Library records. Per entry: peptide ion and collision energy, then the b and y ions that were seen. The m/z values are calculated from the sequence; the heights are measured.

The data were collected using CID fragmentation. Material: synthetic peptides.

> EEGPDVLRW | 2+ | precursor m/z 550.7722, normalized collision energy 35
205.10 2 y1
259.09 54 b2
316.11 11 b3
344.69 21 y5 2+
361.20 721 y2
413.17 45 b4
448.73 26 b8 2+
474.28 999 y3
486.25 13 y8 2+
528.19 23 b5
573.35 225 y4
627.26 45 b6
688.38 72 y5
740.35 34 b7
785.43 66 y6
842.45 267 y7
896.45 75 b8
971.49 1 y8

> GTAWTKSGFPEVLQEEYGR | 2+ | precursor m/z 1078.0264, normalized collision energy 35
395.20 40 y3
416.19 24 b4
517.24 62 b5
517.26 62 b10 2+
524.25 46 y4
610.30 9 y10 2+
631.31 12 b12 2+
645.34 41 b6
653.29 52 y5
687.86 11 b13 2+
712.35 4 y12 2+
732.37 86 b7
751.89 1 b14 2+
755.86 4 y13 2+
781.35 85 y6
789.39 60 b8
816.41 16 b15 2+
819.91 118 y14 2+
870.43 147 y15 2+
894.43 183 y7
936.46 321 b9
962.46 6 b17 2+
963.47 153 y16 2+
993.50 128 y8
998.99 62 y17 2+
1033.51 46 b10
1122.54 32 y9
1162.55 34 b11
1219.60 999 y10
1261.62 78 b12
1366.66 142 y11
1374.71 57 b13
1423.69 394 y12
1502.76 39 b14
1510.72 617 y13
1631.81 31 b15
1638.81 122 y14
1739.86 82 y15
1760.85 36 b16
1923.91 11 b17
1980.93 13 b18
1996.98 1 y17

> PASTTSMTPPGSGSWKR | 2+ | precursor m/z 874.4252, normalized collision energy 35
256.13 5 b3
303.21 3 y2
357.18 8 b4
458.22 11 b5
486.26 21 y9 2+
489.29 9 y3
536.78 6 y10 2+
545.26 14 b6
576.33 10 y4
602.30 2 y11 2+
633.35 28 y5
645.82 6 y12 2+
676.30 17 b7
696.34 14 y13 2+
720.38 14 y6
746.86 12 y14 2+
777.34 81 b8
777.40 81 y7
787.37 7 b16 2+
790.38 71 y15 2+
825.90 22 y16 2+
874.40 1 b9
874.45 1 y8
971.45 999 b10
971.51 999 y9
1028.47 18 b11
1072.55 257 y10
1115.50 6 b12
1172.53 2 b13
1203.59 78 y11
1259.56 3 b14
1290.63 92 y12
1391.67 35 y13
1445.64 6 b15
1492.72 7 y14
1573.73 21 b16
1579.75 7 y15
1650.79 1 y16

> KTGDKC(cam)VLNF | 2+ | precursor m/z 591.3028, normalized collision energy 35
166.09 10 y1
230.15 36 b2
280.13 332 y2
287.17 15 b3
345.67 15 b6 2+
393.21 121 y3
395.20 38 b7 2+
402.20 267 b4
448.22 11 y7 2+
451.74 232 b8 2+
492.28 90 y4
527.26 62 y9 2+
530.29 209 b5
652.31 66 y5
690.32 56 b6
780.41 220 y6
789.39 377 b7
895.43 23 y7
902.48 999 b8
952.46 273 y8
1016.52 44 b9
1053.50 579 y9

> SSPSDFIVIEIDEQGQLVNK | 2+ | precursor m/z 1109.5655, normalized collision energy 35
359.16 43 b4
360.22 120 y3
473.31 188 y4
474.18 157 b5
572.30 65 y10 2+
601.37 167 y5
621.25 108 b6
658.39 266 y6
693.37 211 y12 2+
734.34 368 b7
786.45 255 y7
799.44 246 y14 2+
833.40 637 b8
872.98 126 y15 2+
915.49 361 y8
930.49 499 y16 2+
946.49 666 b9
974.01 577 y17 2+
1022.53 587 y18 2+
1030.52 999 y9
1075.53 526 b10
1143.60 401 y10
1188.61 287 b11
1272.64 972 y11
1303.64 227 b12
1385.73 531 y12
1432.68 181 b13
1484.80 410 y13
1560.74 253 b14
1597.88 191 y14
1617.76 156 b15
1744.95 47 y15
1745.82 251 b16
1858.91 56 b17
1859.97 146 y16
1957.98 123 b18

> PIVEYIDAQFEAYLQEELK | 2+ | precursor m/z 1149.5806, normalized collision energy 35
389.24 38 y3
439.26 154 b4
518.28 227 y4
602.32 298 b5
646.34 202 y5
715.40 507 b6
759.42 587 y6
792.38 25 y13 2+
830.43 517 b7
848.93 46 y14 2+
901.47 282 b8
922.49 982 y7
993.53 723 y8
1029.53 575 b9
1044.51 150 y17 2+
1101.05 37 y18 2+
1122.57 593 y9
1176.59 421 b10
1269.64 999 y10
1305.64 271 b11
1376.67 386 b12
1397.69 899 y11
1468.73 622 y12
1539.74 417 b13
1583.76 750 y13
1652.82 123 b14
1696.84 175 y14
1780.88 120 b15
1859.91 231 y15
1909.92 46 b16
1988.95 121 y16

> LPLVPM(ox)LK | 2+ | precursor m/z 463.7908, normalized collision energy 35
147.11 3 y1
211.14 107 b2
252.65 2 y4 2+
260.20 4 y2
302.18 1 y5 2+
324.23 45 b3
358.72 12 y6 2+
407.23 999 y3
407.25 999 y7 2+
423.30 93 b4
504.29 332 y4
520.35 1 b5
603.35 143 y5
667.38 5 b6
716.44 295 y6
780.47 8 b7
813.49 46 y7

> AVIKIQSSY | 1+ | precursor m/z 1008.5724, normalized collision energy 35
284.20 21 b3
356.15 9 y3
412.29 267 b4
484.20 32 y4
525.38 999 b5
597.29 58 y5
653.43 659 b6
725.38 582 y6
740.47 562 b7
827.50 883 b8
838.47 420 y7
937.54 15 y8

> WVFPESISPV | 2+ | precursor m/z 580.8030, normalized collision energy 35
215.14 398 y2
286.15 126 b2
302.17 721 y3
415.26 226 y4
433.22 471 b3
502.29 430 y5
631.33 23 y6
659.32 139 b5
728.38 485 y7
746.35 125 b6
859.43 999 b7
875.45 38 y8
946.47 841 b8
1043.52 72 b9

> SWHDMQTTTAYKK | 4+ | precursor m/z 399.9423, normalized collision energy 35
138.11 2 y2 2+
146.76 63 y3 3+
147.11 63 y1
204.12 32 y5 3+
206.09 17 b3 2+
219.64 84 y3 2+
237.81 5 y6 3+
255.16 136 y4 2+
263.61 283 b4 2+
271.49 47 y7 3+
274.12 178 b2
275.21 122 y2
305.68 157 y5 2+
314.17 152 y8 3+
329.13 195 b5 2+
356.21 263 y6 2+
357.85 341 y9 3+
393.16 86 b6 2+
406.73 358 y7 2+
411.18 64 b3
438.27 383 y3
441.88 461 y11 3+
443.68 124 b7 2+
470.76 381 y8 2+
484.22 194 b12 3+
494.20 85 b8 2+
503.91 999 y12 3+
509.31 405 y4
526.20 595 b4
536.28 361 y9 2+
544.73 18 b9 2+
580.25 22 b10 2+
593.79 57 y10 2+
610.36 371 y5
657.24 82 b5
662.32 55 y11 2+
711.40 43 y6
725.82 2 b12 2+
755.36 3 y12 2+
785.30 23 b6
812.45 15 y7
886.35 6 b7
940.51 2 y8
987.40 1 b8
1088.45 1 b9
1159.48 1 b10

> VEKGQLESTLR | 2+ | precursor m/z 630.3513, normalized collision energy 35
229.12 19 b2
288.20 6 y2
303.17 3 y5 2+
328.19 2 b6 2+
357.21 28 b3
389.25 20 y3
414.23 37 b4
423.74 3 y7 2+
436.23 2 b8 2+
452.25 6 y8 2+
476.28 129 y4
516.30 999 y9 2+
542.29 57 b5
543.30 19 b10 2+
580.82 175 y10 2+
605.33 143 y5
655.38 55 b6
718.41 163 y6
784.42 57 b7
846.47 80 y7
871.45 13 b8
903.49 579 y8
972.50 12 b9
1031.58 96 y9
1085.58 28 b10
1160.63 2 y10

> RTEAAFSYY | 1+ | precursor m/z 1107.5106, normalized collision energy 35
345.14 23 y2
387.20 356 b3
432.18 9 y3
458.24 107 b4
529.27 134 b5
579.24 28 y4
650.28 8 y5
676.34 163 b6
721.32 31 y6
763.37 330 b7
850.36 15 y7
926.44 999 b8
951.41 12 y8

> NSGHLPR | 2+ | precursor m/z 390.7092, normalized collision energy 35
175.12 154 y1
202.08 227 b2
255.13 29 b5 2+
259.10 86 b3
261.66 576 y4 2+
272.17 859 y2
290.17 872 y5 2+
303.65 23 b6 2+
333.69 999 y6 2+
385.26 599 y3
396.16 65 b4
509.25 477 b5
522.31 451 y4
579.34 789 y5
606.30 43 b6
666.37 69 y6